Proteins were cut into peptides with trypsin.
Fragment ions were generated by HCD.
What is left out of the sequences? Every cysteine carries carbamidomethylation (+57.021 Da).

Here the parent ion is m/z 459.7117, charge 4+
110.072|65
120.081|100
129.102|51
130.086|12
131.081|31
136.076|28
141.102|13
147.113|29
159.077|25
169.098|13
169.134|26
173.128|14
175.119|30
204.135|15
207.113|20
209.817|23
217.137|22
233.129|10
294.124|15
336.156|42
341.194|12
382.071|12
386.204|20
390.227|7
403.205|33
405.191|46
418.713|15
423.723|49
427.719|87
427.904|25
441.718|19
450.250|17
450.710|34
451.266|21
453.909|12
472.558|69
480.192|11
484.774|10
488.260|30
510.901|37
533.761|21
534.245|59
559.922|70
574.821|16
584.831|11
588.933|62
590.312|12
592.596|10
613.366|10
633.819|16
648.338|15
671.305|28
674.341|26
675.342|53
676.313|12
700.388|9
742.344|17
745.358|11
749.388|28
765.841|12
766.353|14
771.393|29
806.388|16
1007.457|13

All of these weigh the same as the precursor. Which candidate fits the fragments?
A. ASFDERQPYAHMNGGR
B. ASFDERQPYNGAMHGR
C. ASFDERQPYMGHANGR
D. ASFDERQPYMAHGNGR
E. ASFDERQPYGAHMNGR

A fits best. b and y ions matched to peaks: 12 for A, 8 for B, 8 for C, 9 for D and 8 for E.

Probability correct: 99%
Assigned peaks: 110.07 immonium H, 120.08 immonium F, 131.08 a2+, 136.08 immonium Y, 159.08 b2+, 175.12 y1+, 336.16 y6++, 403.21 y4+, 472.56 y12+++, 510.90 y13+++, 534.25 y5+, 559.92 y14+++, 588.93 y15+++, 671.31 y6+, 742.34 y7+, 765.84 y13++